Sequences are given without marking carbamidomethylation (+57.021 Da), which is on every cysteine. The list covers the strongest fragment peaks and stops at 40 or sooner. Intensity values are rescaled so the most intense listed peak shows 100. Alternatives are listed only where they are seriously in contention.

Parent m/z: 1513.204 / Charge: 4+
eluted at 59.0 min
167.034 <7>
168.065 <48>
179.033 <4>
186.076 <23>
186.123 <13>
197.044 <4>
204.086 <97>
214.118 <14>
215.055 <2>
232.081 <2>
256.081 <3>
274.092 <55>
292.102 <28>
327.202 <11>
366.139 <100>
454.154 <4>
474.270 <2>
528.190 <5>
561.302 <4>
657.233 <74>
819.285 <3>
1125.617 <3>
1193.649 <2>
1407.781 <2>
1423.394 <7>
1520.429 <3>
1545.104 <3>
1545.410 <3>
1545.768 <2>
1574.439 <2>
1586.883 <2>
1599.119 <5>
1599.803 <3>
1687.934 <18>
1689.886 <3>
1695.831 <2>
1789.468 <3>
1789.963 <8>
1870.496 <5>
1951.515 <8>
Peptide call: unidentified
Measured neutral mass: 6048.787 Da

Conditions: Conditions of this sample: material: plasma. Digestion of the proteins employed trypsin. Peptides were fragmented with HCD.